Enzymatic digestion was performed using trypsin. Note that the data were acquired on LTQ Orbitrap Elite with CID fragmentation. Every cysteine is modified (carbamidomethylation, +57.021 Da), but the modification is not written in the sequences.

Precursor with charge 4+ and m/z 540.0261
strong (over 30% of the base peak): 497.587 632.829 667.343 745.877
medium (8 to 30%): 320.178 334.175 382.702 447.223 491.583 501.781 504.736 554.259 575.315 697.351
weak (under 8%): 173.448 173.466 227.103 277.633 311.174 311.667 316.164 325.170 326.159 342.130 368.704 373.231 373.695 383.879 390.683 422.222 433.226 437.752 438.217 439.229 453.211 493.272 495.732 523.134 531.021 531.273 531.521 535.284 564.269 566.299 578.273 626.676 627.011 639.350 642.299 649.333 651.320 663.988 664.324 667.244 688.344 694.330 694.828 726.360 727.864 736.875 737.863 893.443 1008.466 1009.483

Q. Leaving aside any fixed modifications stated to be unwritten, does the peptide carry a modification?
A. No, none to report.

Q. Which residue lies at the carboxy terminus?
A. The residue is arginine (R).

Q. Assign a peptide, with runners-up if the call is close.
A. TSHLDLPEDFQEMGLLRR - confident

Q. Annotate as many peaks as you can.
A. 373.231 y6^2, 437.752 y7^2, 501.781 y8^2, 575.315 y9^2, 383.879 y9^3, 632.829 y10^2, 422.222 y10^3, 697.351 y11^2, 745.877 y12^2, 497.587 y12^3, 535.284 y13^3, 439.229 b4, 554.259 b5, 277.633 b5^2, 667.343 b6, 334.175 b6^2, 382.702 b7^2, 893.443 b8, 447.223 b8^2, 1008.466 b9, 504.736 b9^2, 578.273 b10^2, 642.299 b11^2, 493.272 y8-NH3^2, 688.344 y11-H2O^2, 736.875 y12-H2O^2, 649.333 b6-H2O, 325.170 b6-H2O^2, 373.695 b7-H2O^2, 438.217 b8-H2O^2, 495.732 b9-H2O^2, 639.350 a6, 227.103 int(PE), 342.130 int(PED), 453.211 int(SHLD)

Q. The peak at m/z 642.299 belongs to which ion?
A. The peak at m/z 642.299 is the ion b11^2, which here means the first 11 residues (TSHLDLPEDFQ), charge 2+.

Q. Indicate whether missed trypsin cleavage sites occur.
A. Yes, 1: after R17.